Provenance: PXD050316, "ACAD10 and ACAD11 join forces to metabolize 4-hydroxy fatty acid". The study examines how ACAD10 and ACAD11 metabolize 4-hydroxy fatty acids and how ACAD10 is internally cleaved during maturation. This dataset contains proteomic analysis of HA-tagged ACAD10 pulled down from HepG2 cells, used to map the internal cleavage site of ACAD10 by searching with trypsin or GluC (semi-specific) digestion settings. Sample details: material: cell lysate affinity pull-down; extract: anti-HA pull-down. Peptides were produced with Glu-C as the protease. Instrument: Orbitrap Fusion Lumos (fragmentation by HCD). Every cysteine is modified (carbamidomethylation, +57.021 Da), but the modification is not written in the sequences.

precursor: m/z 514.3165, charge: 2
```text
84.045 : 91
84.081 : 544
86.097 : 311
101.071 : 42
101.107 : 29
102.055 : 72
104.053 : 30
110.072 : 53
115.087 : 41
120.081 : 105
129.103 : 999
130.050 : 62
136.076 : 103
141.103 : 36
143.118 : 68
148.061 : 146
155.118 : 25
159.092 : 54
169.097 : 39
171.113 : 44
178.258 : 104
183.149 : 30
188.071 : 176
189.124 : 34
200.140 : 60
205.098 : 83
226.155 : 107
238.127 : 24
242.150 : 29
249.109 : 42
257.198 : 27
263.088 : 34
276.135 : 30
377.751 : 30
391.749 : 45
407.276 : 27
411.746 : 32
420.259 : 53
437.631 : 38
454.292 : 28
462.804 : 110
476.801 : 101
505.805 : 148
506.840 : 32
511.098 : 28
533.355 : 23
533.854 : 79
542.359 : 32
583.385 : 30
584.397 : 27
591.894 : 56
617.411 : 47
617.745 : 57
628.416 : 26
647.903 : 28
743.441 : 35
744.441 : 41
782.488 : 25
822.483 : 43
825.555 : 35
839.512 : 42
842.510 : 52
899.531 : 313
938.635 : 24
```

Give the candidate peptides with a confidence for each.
{"KGVDRLLGLG": "confident, 99%"}

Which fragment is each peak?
{"84.08": "immonium K-17", "86.10": "immonium L/I", "101.11": "a1", "169.10": "b2-17", "171.11": "y2-18", "189.12": "y2", "257.20": "a3", "391.75": "b7^2", "411.75": "b8-17^2", "420.26": "b8^2", "476.80": "b9^2", "505.81": "parent-17^2", "628.42": "y6", "743.44": "y7", "782.49": "b7", "822.48": "b8-17", "839.51": "b8", "842.51": "y8", "899.53": "y9"}

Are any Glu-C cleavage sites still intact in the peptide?
Zero.